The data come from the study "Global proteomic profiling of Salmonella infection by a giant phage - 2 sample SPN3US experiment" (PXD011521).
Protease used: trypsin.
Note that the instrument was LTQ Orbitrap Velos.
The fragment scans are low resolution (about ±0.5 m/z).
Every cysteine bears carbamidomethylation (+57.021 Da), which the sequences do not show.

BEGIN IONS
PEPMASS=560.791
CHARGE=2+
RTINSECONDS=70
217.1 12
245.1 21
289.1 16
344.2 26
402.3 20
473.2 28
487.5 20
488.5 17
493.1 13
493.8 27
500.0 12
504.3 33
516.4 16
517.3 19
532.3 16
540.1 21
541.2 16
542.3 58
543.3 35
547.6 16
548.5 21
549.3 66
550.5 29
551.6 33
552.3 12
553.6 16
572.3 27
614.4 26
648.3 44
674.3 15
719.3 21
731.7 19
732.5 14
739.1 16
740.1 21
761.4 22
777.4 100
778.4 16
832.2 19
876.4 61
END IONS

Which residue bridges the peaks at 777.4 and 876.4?
Peak-to-peak difference 99.0; matches valine (V), residue mass 99.1.

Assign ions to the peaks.
289.1 -> y2, 402.3 -> y3, 549.3 -> y4, 648.3 -> y5, 777.4 -> y6, 876.4 -> y7, 245.1 -> b2, 344.2 -> b3, 473.2 -> b4, 572.3 -> b5, 719.3 -> b6, 532.3 -> y4-17, 217.1 -> a2, 551.6 -> precursor-18^2+, 550.5 -> y4 isotope, 778.4 -> y6 isotope

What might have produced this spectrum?
* [Delta:H(2)C(2)]-AM[Oxidation]VEVFLNR (90%)

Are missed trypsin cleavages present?
There are none.

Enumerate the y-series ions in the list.
y2, y3, y4, y5, y6 and y7.